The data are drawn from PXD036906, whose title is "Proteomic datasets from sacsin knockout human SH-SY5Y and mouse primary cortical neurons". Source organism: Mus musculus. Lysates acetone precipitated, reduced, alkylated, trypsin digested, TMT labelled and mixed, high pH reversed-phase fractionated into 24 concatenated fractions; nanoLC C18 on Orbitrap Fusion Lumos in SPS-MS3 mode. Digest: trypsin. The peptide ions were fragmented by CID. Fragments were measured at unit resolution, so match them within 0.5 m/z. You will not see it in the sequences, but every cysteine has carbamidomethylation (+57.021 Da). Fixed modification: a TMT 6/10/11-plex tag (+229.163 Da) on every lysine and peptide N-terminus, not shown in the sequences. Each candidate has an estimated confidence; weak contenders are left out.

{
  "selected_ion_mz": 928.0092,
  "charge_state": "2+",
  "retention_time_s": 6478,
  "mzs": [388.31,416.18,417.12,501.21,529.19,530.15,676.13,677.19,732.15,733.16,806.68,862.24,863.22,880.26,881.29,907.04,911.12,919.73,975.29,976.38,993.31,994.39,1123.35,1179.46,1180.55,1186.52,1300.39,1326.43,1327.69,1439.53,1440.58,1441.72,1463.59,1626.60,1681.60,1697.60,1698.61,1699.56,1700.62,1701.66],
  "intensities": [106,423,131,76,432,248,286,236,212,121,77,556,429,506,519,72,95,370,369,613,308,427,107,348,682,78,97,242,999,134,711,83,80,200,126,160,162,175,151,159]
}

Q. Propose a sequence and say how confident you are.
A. WLFGELPLNYFAR (almost certain)

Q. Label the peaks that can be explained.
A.
880.26	y7
993.31	y8
1179.46	y10
1326.43	y11
1439.53	y12
416.18	b1
529.19	b2
676.13	b3
862.24	b5
975.29	b6
501.21	a2
919.73	precursor-NH3++
417.12	b1 isotope

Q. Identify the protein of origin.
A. TBC1 domain family member 24 (Tbc1d24, Q3UUG6), residues 215 to 227.

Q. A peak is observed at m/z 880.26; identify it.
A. It is y7 at m/z 880.26: the last 7 residues (PLNYFAR), charge 1+.

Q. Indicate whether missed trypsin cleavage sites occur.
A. There are none.